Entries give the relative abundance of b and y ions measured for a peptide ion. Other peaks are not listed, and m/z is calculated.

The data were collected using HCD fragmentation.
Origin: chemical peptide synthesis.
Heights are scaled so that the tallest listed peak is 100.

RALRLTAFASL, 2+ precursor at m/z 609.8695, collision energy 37
[132.102]=74 [y1+]
[219.134]=100 [y2+]
[228.146]=5 [b2+]
[290.171]=5 [y3+]
[341.230]=7 [b3+]
[356.235]=13 [b6++]
[391.753]=17 [b7++]
[465.288]=47 [b8++]
[497.331]=5 [b4+]
[500.806]=50 [b9++]
[531.819]=7 [y10++]
[544.322]=44 [b10++]
[782.500]=5 [b7+]
[878.509]=6 [y8+]
[991.594]=10 [y9+]
[1062.631]=33 [y10+]

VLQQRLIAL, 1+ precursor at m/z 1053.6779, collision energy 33
[341.218]=29 [b3+]
[625.378]=100 [b5+]
[713.467]=22 [y6+]
[738.462]=25 [b6+]
[851.546]=38 [b7+]
[922.583]=67 [b8+]

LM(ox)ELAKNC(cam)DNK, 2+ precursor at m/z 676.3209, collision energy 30
[147.113]=20 [y1+]
[261.127]=67 [b2+]
[261.156]=74 [y2+]
[376.183]=9 [y3+]
[390.169]=64 [b3+]
[481.740]=4 [y8++]
[503.253]=12 [b4+]
[536.213]=18 [y4+]
[546.261]=17 [y9++]
[574.291]=10 [b5+]
[603.268]=3 [b10++]
[619.779]=45 [y10++]
[650.256]=43 [y5+]
[778.351]=45 [y6+]
[849.388]=69 [y7+]
[962.472]=34 [y8+]
[1091.515]=100 [y9+]
[1205.529]=5 [b10+]

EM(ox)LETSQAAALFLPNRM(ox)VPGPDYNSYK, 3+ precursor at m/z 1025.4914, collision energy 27
[147.113]=19 [y1+]
[277.085]=100 [b2+]
[310.176]=14 [y2+]
[390.169]=51 [b3+]
[397.208]=19 [y3+]
[511.251]=12 [y4+]
[519.212]=17 [b4+]
[674.314]=30 [y5+]
[827.388]=91 [y14++]
[883.930]=32 [y15++]
[943.416]=15 [y8+]
[957.464]=25 [y16++]
[968.469]=12 [b17++]
[1014.006]=17 [y17++]
[1018.003]=25 [b18++]
[1040.468]=75 [y9+]
[1049.525]=19 [y18++]
[1085.043]=59 [y19++]
[1120.562]=45 [y20++]
[1143.567]=12 [b21++]
[1161.546]=15 [b11+]
[1184.591]=18 [y21++]
[1228.107]=41 [y22++]
[1278.631]=38 [y23++]
[1343.152]=13 [y24++]
[1399.695]=16 [y25++]
[1653.769]=21 [y14+]

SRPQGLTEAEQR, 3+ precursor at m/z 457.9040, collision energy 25
[175.119]=9 [y1+]
[216.614]=1 [y3++]
[235.130]=1 [b4++]
[244.140]=9 [b2+]
[252.132]=5 [y4++]
[263.640]=13 [b5++]
[303.178]=28 [y2+]
[316.654]=2 [y5++]
[320.182]=21 [b6++]
[341.193]=1 [b3+]
[367.177]=22 [y6++]
[370.706]=44 [b7++]
[423.719]=1 [y7++]
[432.220]=36 [y3+]
[435.227]=9 [b8++]
[452.230]=97 [y8++]
[469.252]=11 [b4+]
[470.746]=6 [b9++]
[503.257]=100 [y4+]
[526.273]=81 [b5+]
[535.267]=1 [b10++]
[564.786]=5 [y10++]
[632.300]=67 [y5+]
[639.357]=64 [b6+]
[733.348]=79 [y6+]
[740.405]=16 [b7+]
[846.432]=1 [y7+]
[869.448]=9 [b8+]
[903.453]=3 [y8+]
[940.485]=1 [b9+]

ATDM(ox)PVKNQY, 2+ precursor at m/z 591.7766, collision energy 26
[173.092]=14 [b2+]
[182.081]=24 [y1+]
[288.119]=28 [b3+]
[310.140]=9 [y2+]
[374.703]=3 [y6++]
[380.189]=1 [b7++]
[424.183]=9 [y3+]
[435.154]=51 [b4+]
[437.210]=12 [b8++]
[448.221]=17 [y7++]
[501.240]=48 [b9++]
[505.734]=17 [y8++]
[532.207]=3 [b5+]
[552.278]=39 [y4+]
[556.258]=9 [y9++]
[631.276]=26 [b6+]
[651.346]=5 [y5+]
[748.399]=100 [y6+]
[759.371]=8 [b7+]
[873.413]=13 [b8+]
[895.434]=10 [y7+]
[1001.472]=15 [b9+]
[1010.461]=11 [y8+]

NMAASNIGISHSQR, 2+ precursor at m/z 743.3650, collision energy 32
[175.119]=9 [y1+]
[246.091]=65 [b2+]
[303.178]=5 [y2+]
[317.128]=55 [b3+]
[388.165]=13 [b4+]
[390.210]=14 [y3+]
[392.707]=3 [y7++]
[449.249]=2 [y8++]
[475.197]=4 [b5+]
[527.268]=13 [y4+]
[549.786]=7 [y10++]
[585.305]=8 [y11++]
[589.240]=3 [b6+]
[614.300]=40 [y5+]
[620.823]=15 [y12++]
[686.344]=4 [y13++]
[702.324]=7 [b7+]
[727.385]=13 [y6+]
[759.345]=2 [b8+]
[784.406]=100 [y7+]
[897.490]=26 [y8+]
[1011.533]=26 [y9+]
[1096.520]=2 [b11+]
[1098.565]=57 [y10+]
[1169.602]=58 [y11+]
[1240.639]=48 [y12+]

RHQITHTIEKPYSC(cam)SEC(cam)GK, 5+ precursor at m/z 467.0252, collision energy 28
[147.113]=18 [y1+]
[147.587]=54 [b2++]
[182.586]=7 [y3++]
[204.134]=33 [y2+]
[211.617]=21 [b3++]
[258.477]=12 [b6+++]
[290.623]=9 [y5++]
[292.160]=23 [b7+++]
[294.167]=60 [b2+]
[364.165]=100 [y3+]
[370.639]=13 [y6++]
[372.868]=11 [b9+++]
[387.212]=81 [b6++]
[414.155]=9 [y7++]
[422.226]=14 [b3+]
[437.736]=54 [b7++]
[493.208]=48 [y4+]
[531.283]=22 [b13+++]
[544.213]=31 [y9++]
[558.799]=29 [b9++]
[580.240]=87 [y5+]
[584.626]=25 [b14+++]
[599.603]=23 [y15+++]
[613.637]=16 [b15+++]
[636.358]=31 [b5+]
[637.298]=15 [y16+++]
[672.782]=52 [y11++]
[679.984]=12 [y17+++]
[729.324]=30 [y12++]
[740.270]=30 [y6+]
[779.847]=17 [y13++]
[827.302]=29 [y7+]
[1087.418]=41 [y9+]

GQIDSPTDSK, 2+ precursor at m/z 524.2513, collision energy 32
[147.113]=12 [y1+]
[186.087]=100 [b2+]
[234.145]=15 [y2+]
[299.171]=9 [b3+]
[349.172]=6 [y3+]
[414.198]=3 [b4+]
[431.711]=3 [y8++]
[450.219]=3 [y4+]
[495.741]=10 [y9++]
[501.230]=3 [b5+]
[547.272]=36 [y5+]
[634.304]=49 [y6+]
[749.331]=87 [y7+]
[862.415]=79 [y8+]